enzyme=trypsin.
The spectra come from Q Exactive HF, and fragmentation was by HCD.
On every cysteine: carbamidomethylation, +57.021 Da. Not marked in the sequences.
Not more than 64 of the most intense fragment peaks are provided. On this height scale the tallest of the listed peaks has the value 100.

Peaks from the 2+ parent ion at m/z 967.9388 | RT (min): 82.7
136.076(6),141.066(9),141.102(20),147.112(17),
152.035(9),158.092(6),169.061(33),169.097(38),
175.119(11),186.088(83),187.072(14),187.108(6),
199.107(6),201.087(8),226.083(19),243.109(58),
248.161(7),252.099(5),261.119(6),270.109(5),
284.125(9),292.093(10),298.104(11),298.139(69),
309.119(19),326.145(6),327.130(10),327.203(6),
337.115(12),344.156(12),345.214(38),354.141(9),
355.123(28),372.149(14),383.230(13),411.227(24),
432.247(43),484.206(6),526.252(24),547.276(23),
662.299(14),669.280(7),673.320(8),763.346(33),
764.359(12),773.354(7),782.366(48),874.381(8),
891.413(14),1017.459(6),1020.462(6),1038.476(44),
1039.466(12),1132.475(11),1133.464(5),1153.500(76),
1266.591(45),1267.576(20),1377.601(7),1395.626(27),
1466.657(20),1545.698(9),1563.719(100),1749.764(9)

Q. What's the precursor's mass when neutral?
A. It comes to 1933.863 Da, via (m/z − 1.00728) × 2.

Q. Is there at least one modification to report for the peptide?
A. No, none to report.

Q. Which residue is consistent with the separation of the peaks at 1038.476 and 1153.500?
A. The step is 115.024; aspartate (D) has residue mass 115.027 and matches it.

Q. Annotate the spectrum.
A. 147.112 [y1] | 248.161 [y2] | 345.214 [y3] | 432.247 [y4] | 547.276 [y5] | 662.299 [y6] | 763.346 [y7] | 891.413 [y8] | 1038.476 [y9] | 1153.500 [y10] | 1266.591 [y11] | 1395.626 [y12] | 1466.657 [y13] | 1563.719 [y14] | 1749.764 [y16] | 186.088 [b2] | 243.109 [b3] | 372.149 [b4] | 669.280 [b7] | 782.366 [b8] | 327.203 [y3-H2O] | 874.381 [y8-NH3] | 1020.462 [y9-H2O] | 1377.601 [y12-H2O] | 1545.698 [y14-H2O] | 773.354 [y14-H2O^2+] | 169.061 [b2-NH3] | 226.083 [b3-NH3] | 354.141 [b4-H2O] | 355.123 [b4-NH3] | 764.359 [b8-H2O] | 158.092 [a2] | 344.156 [a4] | 141.102 [internal PA-CO] | 169.097 [internal PA] | 187.072 [internal GE] | 199.107 [internal PT] | 201.087 [internal AE] | 284.125 [internal GEP] | 298.139 [internal EPA] | 411.227 [internal PAEI] | 526.252 [internal PAEID] | 673.320 [internal PAEIDF]

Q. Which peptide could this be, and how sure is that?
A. GQGEPAEIDFQTDDSPTK [secure]

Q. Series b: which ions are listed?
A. b2, b3, b4, b7 and b8.